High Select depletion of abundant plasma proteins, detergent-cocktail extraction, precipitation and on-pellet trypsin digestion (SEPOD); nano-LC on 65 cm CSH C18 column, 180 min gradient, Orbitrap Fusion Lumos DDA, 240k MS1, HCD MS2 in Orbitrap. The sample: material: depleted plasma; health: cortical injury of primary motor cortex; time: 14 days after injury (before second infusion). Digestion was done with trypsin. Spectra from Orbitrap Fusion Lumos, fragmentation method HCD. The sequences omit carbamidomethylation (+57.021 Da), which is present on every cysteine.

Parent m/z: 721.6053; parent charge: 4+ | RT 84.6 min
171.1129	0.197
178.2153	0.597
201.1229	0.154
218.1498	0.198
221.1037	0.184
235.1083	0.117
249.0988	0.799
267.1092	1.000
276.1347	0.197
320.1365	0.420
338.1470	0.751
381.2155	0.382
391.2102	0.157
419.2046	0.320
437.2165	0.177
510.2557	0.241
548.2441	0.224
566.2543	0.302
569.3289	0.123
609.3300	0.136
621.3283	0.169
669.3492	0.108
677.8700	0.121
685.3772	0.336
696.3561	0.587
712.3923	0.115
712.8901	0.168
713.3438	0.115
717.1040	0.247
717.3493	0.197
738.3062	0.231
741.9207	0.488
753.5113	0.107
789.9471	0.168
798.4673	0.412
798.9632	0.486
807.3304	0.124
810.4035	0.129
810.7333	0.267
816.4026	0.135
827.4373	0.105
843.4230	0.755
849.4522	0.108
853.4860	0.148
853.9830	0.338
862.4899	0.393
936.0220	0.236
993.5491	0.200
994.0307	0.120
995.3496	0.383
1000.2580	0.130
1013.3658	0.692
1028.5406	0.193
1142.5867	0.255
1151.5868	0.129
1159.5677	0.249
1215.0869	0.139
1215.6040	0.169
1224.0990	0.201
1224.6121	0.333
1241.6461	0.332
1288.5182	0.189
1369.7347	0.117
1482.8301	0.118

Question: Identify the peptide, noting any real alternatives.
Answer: EHAVEGDCDFQLLKVNGKFSVEYAK
Match probability: 0.99
Competing matches: none found

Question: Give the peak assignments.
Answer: 267.1092 -> b(2), 249.0988 -> b(2)-H2O, 843.4230 -> y(7), 338.1470 -> b(3), 1013.3658 -> b(9), 696.3561 -> y(6), 741.9207 -> y(13)++, 798.9632 -> y(14)++ iso1, 320.1365 -> b(3)-H2O, 798.4673 -> y(14)++, 862.4899 -> y(15)++, 995.3496 -> b(9)-H2O, 381.2155 -> y(3), 853.9830 -> y(15)-NH3++, 685.3772 -> y(12)++, 1224.6121 -> y(11)-NH3, 1241.6461 -> y(11), 419.2046 -> b(4)-H2O, 566.2543 -> b(5), 1142.5867 -> y(10), 1159.5677 -> y(20)++, 717.1040 -> precursor-H2O++++, 510.2557 -> y(4), 936.0220 -> y(16)++, 738.3062 -> b(7), 548.2441 -> b(5)-H2O, 1224.0990 -> y(21)++, 993.5491 -> y(17)++, 218.1498 -> y(2), 717.3493 -> precursor-NH3++++, 276.1347 -> internal FQ, 171.1129 -> internal AV, 1028.5406 -> y(9), 437.2165 -> b(4), 621.3283 -> y(11)++, 789.9471 -> y(14)-NH3++, 201.1229 -> y(2)-NH3, 853.4860 -> y(15)-H2O++, 1215.0869 -> y(21)-H2O++, 609.3300 -> y(5), 816.4026 -> y(21)+++, 1482.8301 -> y(13), 1369.7347 -> y(12), 235.1083 -> internal FS

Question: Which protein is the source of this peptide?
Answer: Alpha-2-HS-glycoprotein (EGK_11811, G7MJ30), residues 107 to 131 (other genes whose proteins hold it: 1).

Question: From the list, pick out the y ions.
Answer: y2, y3, y4, y5, y6, y7, y9, y10, y11, y12, y13, y14, y15, y16, y17, y20 and y21.

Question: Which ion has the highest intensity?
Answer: Peak at m/z 267.1092, assigned b(2): the first 2 residues (EH), charge 1+.